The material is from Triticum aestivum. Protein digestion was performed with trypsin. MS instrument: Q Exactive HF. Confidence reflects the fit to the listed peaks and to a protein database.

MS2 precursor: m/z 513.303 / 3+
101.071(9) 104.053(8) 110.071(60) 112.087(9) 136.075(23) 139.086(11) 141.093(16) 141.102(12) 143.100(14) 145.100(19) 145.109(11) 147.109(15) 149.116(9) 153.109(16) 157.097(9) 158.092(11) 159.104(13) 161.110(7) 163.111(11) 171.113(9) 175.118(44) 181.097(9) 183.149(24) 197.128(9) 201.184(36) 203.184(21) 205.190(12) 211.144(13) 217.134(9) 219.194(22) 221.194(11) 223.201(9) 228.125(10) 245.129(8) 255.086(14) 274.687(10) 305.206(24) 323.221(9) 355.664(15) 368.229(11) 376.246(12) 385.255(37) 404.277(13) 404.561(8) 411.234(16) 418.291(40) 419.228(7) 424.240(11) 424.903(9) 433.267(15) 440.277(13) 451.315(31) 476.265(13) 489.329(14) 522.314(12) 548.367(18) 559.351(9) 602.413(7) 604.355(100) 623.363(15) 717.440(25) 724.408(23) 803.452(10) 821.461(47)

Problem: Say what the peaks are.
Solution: 175.118 [y1 +R], 385.255 [y3 +PI], 522.314 [y4 +H], 623.363 [y5 +T], 724.408 [y6 +T], 821.461 [y7 +P], 411.234 [y7²⁺], 418.291 [b1 +[+304.2054]-L], 489.329 [b2 +A], 604.355 [b3 +D], 717.440 [b4 +L], 158.092 [y1-NH3], 368.229 [y3-NH3], 803.452 [y7-H2O], 183.149 [int LP-CO], 211.144 [int LP], 110.071 [H immonium], 112.087 [R-NH3 immonium]

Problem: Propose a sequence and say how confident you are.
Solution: [+304.2054]-LADLPTTHPIR
Reliability: firm, 99%